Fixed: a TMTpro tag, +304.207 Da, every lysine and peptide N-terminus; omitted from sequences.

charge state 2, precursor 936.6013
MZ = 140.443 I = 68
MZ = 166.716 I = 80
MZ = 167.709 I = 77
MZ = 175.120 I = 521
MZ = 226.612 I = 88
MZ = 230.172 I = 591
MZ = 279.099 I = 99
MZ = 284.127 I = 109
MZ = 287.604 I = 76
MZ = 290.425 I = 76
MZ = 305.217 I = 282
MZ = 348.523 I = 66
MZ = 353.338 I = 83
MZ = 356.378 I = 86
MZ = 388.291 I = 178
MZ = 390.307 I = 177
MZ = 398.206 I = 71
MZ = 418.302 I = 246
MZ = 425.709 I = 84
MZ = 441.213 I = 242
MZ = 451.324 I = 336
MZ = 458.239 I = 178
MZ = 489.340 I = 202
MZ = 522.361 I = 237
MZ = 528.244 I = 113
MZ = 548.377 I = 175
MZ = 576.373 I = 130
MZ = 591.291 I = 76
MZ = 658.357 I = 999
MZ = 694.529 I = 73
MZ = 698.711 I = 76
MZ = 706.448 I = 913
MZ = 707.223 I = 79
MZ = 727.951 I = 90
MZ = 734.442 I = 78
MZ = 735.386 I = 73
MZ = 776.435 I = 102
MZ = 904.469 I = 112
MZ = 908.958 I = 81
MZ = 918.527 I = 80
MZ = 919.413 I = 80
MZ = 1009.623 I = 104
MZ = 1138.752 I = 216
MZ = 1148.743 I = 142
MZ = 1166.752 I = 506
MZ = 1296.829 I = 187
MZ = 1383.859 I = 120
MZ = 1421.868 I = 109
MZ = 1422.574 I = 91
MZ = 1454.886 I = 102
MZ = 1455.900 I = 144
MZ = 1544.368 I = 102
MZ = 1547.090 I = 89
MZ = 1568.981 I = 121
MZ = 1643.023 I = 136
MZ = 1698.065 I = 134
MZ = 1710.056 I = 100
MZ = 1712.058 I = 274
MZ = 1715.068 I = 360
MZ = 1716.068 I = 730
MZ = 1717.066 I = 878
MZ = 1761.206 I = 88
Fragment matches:
305.217,whole tag
390.307,a1
418.302,b1
451.324,y1
489.340,b2
522.361,y2
548.377,a3
576.373,b3
706.448,y4
727.951,y9 2+
734.442,b5
1138.752,y5
1148.743,b6-H2O
1166.752,b6
1296.829,y7
1383.859,y8
1421.868,b9
1454.886,y9
1455.900,y9 isotope
Putative IDs:
- LASGTKPSAK: 99%
Modifications: only the fixed ones
Formula: C65[13C]21H149N15[15N]6O23
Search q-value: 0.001

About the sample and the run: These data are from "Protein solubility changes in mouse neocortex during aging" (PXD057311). This one is from Mus musculus. Proteolysis was carried out with trypsin. The spectra come from Orbitrap Exploris 480, and fragmentation was by HCD.